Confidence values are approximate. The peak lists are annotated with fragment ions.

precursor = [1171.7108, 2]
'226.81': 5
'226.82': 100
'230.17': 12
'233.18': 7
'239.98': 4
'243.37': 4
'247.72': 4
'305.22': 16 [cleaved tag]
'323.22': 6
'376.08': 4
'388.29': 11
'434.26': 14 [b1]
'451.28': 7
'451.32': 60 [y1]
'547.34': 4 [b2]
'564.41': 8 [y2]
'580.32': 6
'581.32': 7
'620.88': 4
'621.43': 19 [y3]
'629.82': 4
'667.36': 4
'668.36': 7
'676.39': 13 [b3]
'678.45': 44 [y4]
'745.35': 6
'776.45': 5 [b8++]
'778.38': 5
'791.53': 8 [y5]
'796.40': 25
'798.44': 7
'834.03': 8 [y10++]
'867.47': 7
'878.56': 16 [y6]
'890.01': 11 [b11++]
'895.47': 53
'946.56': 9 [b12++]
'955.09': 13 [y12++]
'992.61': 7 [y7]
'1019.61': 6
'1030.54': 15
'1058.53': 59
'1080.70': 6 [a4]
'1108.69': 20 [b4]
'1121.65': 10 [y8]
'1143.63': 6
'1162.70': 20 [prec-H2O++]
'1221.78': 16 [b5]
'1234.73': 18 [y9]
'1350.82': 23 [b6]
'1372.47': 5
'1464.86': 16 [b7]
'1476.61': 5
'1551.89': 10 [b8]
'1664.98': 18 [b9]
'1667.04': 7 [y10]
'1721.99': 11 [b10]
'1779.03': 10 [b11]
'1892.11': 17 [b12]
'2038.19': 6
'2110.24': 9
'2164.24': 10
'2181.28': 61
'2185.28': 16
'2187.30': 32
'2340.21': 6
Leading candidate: (+304.21)-ELEK(+304.21)LENSLGGIK(+304.21)
Posterior probability: 99%
Runners-up: none in contention
Modified residues: a TMTpro tag on the N-terminus, a TMTpro tag on K4 and a TMTpro tag on K13
Monoisotopic mass: 2341.4038 Da
Precursor error: +1.4 ppm
Intensity explained: 46%
Bond coverage: 12 of 12
Measured neutral mass: 2341.407 Da
Residues whose order the peaks leave open: none

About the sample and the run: Proteolytic enzyme: trypsin. The instrument used was Orbitrap Fusion Lumos.